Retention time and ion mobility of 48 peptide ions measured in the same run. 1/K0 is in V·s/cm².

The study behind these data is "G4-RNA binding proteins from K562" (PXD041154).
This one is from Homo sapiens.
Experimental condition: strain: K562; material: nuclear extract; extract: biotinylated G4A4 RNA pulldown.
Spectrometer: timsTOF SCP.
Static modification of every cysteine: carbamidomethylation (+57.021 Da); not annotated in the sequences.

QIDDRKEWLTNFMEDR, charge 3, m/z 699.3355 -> 1/K0 0.884, RT 31.3 min
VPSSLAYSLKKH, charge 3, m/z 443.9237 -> 1/K0 0.770, RT 15.4 min
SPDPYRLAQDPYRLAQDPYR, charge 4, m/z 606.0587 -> 1/K0 0.902, RT 26.4 min
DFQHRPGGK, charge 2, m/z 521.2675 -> 1/K0 0.827, RT 15.8 min
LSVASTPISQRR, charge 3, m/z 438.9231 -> 1/K0 0.756, RT 15.1 min
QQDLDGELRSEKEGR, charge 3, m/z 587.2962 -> 1/K0 0.870, RT 13.7 min
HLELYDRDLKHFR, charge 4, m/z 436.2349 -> 1/K0 0.753, RT 17.9 min
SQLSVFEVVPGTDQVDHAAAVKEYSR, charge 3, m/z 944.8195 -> 1/K0 1.134, RT 29.2 min
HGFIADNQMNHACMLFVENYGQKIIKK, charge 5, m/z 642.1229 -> 1/K0 0.861, RT 30.2 min
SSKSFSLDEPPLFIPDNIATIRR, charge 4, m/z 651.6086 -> 1/K0 0.918, RT 34.4 min
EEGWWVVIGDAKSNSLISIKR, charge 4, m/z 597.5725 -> 1/K0 0.844, RT 36.7 min
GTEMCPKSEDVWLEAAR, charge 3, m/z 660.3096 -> 1/K0 0.864, RT 25.7 min
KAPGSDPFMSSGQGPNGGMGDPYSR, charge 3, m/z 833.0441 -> 1/K0 0.921, RT 22.5 min
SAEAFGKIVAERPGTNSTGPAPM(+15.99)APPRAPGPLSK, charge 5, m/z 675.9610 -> 1/K0 0.990, RT 21.1 min
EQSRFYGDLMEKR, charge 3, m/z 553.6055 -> 1/K0 0.826, RT 19.3 min
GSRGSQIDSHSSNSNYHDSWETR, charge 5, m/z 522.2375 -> 1/K0 0.847, RT 12.6 min
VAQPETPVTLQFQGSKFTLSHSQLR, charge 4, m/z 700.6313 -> 1/K0 0.955, RT 28.2 min
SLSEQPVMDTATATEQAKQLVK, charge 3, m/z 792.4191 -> 1/K0 1.022, RT 26.4 min
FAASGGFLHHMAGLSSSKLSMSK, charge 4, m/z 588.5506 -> 1/K0 0.883, RT 25.2 min
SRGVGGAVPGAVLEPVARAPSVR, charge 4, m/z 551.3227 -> 1/K0 0.882, RT 21.5 min
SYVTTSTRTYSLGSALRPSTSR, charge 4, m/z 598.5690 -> 1/K0 0.904, RT 20.8 min
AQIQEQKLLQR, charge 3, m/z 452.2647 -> 1/K0 0.736, RT 16.3 min
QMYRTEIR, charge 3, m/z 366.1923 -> 1/K0 0.713, RT 12.5 min
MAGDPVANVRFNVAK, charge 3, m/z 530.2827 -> 1/K0 0.801, RT 22.9 min
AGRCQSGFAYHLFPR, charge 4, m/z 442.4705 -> 1/K0 0.777, RT 23.1 min
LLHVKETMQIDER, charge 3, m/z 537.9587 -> 1/K0 0.816, RT 17.3 min
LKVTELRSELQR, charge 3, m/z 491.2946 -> 1/K0 0.780, RT 19.0 min
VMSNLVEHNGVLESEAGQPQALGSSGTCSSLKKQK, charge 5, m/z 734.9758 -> 1/K0 0.955, RT 20.7 min
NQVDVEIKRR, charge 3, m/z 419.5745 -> 1/K0 0.681, RT 11.0 min
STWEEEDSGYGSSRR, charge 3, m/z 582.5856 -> 1/K0 0.860, RT 15.4 min
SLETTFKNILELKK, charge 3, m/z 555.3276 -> 1/K0 0.808, RT 33.1 min
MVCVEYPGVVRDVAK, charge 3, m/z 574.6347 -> 1/K0 0.866, RT 24.6 min
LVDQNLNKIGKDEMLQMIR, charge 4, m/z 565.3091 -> 1/K0 0.849, RT 29.3 min
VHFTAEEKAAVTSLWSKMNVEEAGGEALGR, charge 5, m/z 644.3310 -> 1/K0 0.952, RT 35.0 min
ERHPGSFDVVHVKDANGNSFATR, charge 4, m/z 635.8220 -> 1/K0 0.904, RT 16.9 min
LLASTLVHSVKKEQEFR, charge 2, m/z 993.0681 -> 1/K0 1.218, RT 20.6 min
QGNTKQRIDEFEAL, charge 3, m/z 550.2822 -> 1/K0 0.777, RT 23.4 min
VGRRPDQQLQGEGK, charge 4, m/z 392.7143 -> 1/K0 0.704, RT 8.6 min
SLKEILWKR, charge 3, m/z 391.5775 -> 1/K0 0.729, RT 20.3 min
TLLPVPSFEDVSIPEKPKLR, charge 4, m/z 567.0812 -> 1/K0 0.877, RT 32.2 min
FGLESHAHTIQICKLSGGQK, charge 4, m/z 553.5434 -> 1/K0 0.840, RT 19.0 min
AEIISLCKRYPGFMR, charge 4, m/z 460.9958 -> 1/K0 0.799, RT 25.2 min
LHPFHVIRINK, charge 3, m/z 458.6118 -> 1/K0 0.772, RT 16.3 min
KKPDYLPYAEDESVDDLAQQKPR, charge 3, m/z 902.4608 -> 1/K0 1.043, RT 22.2 min
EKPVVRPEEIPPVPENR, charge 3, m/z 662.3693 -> 1/K0 0.867, RT 17.5 min
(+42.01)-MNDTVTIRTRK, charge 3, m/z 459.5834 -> 1/K0 0.725, RT 15.6 min
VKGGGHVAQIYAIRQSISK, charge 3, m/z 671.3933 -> 1/K0 0.935, RT 17.9 min
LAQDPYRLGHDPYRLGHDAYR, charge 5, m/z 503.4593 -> 1/K0 0.832, RT 18.5 min